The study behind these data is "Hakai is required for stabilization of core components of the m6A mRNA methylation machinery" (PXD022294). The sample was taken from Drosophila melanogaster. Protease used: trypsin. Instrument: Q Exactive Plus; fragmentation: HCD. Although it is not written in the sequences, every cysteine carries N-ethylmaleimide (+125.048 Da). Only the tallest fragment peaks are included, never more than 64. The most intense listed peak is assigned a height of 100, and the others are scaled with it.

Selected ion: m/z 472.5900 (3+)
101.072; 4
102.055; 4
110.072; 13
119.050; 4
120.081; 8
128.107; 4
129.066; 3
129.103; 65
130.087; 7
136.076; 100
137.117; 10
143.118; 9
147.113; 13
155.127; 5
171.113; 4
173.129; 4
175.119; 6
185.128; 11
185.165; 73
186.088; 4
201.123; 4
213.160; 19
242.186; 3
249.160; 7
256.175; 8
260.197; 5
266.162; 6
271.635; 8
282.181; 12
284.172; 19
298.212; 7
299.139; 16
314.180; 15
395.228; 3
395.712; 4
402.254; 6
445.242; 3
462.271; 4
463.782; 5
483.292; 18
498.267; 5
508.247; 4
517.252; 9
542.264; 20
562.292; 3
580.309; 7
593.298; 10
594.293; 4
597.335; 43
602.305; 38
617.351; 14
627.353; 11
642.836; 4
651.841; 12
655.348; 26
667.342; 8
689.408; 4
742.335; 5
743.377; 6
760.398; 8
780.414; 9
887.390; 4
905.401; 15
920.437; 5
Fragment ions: 147.113 [y1]; 284.172 [y2]; 498.267 [y4]; 742.335 [y6]; 905.401 [y7]; 517.252 [y8²⁺]; 602.305 [y10²⁺]; 651.841 [y11²⁺]; 213.160 [b2]; 129.103 [y1-H2O]; 130.087 [y1-NH3]; 266.162 [y2-H2O]; 887.390 [y7-H2O]; 508.247 [y8-H2O²⁺]; 593.298 [y10-H2O²⁺]; 642.836 [y11-H2O²⁺]; 185.165 [a2]; 242.186 [a3]; 143.118 [internal-GL-CO]; 171.113 [internal-GL]; 462.271 [internal-GLKY]; 102.055 [imm(E)]; 110.072 [imm(H)]; 136.076 [imm(Y)]
What it could be:
1. LVGLKYEN(deam)VDHK (good, 95%)
Elemental formula: C64H102N16O20
Calculated mass: 1414.7456 Da
Error: +1.8 ppm
From protein: Failed axon connections (fax, Q95RI5)
Location: 133-144
Protein's organism: Drosophila melanogaster
Observed mass: 1414.748 Da
Order taken from the database: G3-L4, E7-N8, V9-D10